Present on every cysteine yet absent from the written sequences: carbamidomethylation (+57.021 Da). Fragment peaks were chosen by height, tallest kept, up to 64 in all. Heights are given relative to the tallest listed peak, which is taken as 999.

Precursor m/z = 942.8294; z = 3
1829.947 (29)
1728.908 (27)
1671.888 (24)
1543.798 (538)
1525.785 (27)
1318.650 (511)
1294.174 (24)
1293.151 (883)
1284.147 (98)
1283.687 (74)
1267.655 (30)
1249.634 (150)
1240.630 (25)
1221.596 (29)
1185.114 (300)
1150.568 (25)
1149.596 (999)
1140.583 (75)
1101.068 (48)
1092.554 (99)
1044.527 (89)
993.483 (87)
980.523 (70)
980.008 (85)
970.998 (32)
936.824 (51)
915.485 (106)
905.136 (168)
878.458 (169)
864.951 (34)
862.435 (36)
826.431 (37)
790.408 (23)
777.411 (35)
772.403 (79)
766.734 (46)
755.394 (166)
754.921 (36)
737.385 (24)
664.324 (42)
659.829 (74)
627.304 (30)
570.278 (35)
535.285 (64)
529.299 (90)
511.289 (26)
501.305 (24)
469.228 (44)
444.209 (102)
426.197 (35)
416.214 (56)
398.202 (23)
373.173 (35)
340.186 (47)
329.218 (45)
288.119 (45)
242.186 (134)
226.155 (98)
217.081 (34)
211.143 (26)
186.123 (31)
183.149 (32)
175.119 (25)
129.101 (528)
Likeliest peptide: LKSEAPLEETGKPKPEVDTLETSATR (confidence 0.99)
Calculated monoisotopic mass: 2825.4658 Da | Error: +0.2 ppm | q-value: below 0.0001 | Protein: RRM domain-containing protein (TGME49_230160, S8GKG7) | Protein positions: 94-119 | Residues whose order the peaks leave open: P13-K14, T22-T25
Labelled peaks: 175.119 = y1, 183.149 = internal PL-CO, 186.123 = internal GK, 211.143 = internal PL, 217.081 = internal SE, 226.155 = internal KP, 242.186 = b2, 288.119 = internal SEA, 329.218 = b3, 340.186 = internal PLE, 416.214 = internal KSEA, 469.228 = internal PLEE, 501.305 = a5, 511.289 = b5-H2O, 529.299 = b5, 535.285 = y5, 570.278 = internal PLEET, 659.829 = y12++, 664.324 = y6, 754.921 = b14++, 772.403 = y14++, 777.411 = y7, 862.435 = y24+++, 878.458 = y8, 905.136 = y25+++, 915.485 = y17++, 936.824 = precursor-H2O+++, 970.998 = y18-H2O++, 980.008 = y18++, 993.483 = y9, 1044.527 = y19++, 1092.554 = y10, 1101.068 = y20++, 1140.583 = y21-H2O++, 1149.596 = y21++, 1185.114 = y22++, 1221.596 = y11, 1249.634 = y23++, 1267.655 = b24-NH3++, 1283.687 = b12, 1284.147 = y24-H2O++, 1293.151 = y24++, 1318.650 = y12, 1525.785 = y14-H2O, 1543.798 = y14, 1671.888 = y15, 1728.908 = y16, 1829.947 = y17

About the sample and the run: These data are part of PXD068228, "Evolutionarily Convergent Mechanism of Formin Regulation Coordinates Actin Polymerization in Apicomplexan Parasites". Sample source (organism): Toxoplasma gondii ME49. Recorded for this sample: strain: ME49; extract: in-gel tryptic digest. For digestion, trypsin was used. Instrument for these spectra: Orbitrap Eclipse.